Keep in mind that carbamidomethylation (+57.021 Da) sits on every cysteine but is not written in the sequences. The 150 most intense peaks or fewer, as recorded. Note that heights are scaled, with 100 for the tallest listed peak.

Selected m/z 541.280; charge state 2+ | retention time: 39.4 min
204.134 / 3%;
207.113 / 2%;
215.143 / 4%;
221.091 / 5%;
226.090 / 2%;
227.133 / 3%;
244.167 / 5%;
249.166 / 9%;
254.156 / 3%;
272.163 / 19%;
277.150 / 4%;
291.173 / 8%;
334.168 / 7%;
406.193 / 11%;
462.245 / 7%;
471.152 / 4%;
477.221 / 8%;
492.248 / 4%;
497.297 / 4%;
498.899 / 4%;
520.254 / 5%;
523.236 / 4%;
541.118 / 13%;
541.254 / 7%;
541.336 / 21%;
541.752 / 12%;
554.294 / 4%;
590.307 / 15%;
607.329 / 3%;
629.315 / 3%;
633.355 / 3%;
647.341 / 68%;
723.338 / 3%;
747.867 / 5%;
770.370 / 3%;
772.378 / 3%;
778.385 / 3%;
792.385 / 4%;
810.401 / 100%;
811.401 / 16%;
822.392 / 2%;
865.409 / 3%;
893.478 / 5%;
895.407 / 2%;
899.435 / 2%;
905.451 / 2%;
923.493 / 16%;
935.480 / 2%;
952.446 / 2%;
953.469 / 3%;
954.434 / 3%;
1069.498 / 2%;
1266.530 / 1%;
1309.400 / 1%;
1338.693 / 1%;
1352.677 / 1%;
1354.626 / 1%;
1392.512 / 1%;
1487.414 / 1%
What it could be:
* SAIYGLADSGK (confidence 99%)
Chemical formula: C47H76N12O17
Cleavages seen: 7 of 10
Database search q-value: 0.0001
Observed mass: 1080.545 Da
Ion assignments:
ion	m/z
y2	204.134
internal-YG	221.091
a3	244.167
b3	272.163
y4	406.193
y9 2+	462.245
y5	477.221
b5	492.248
y6	590.307
y7-H2O	629.315
y7	647.341
y8-H2O	792.385
y8	810.401
y8 13C	811.401
y9	923.493

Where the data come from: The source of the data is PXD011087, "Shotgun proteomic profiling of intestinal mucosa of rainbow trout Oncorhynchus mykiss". Species: Oncorhynchus mykiss. Conditions of this sample: material: posterior intestinal mucosa; treatment: mock exposure (sterile tryptic soya broth); time: 3 days post exposure; extract: FASP tryptic digest. Proteins were proteolysed with trypsin. Instrument | TripleTOF 5600.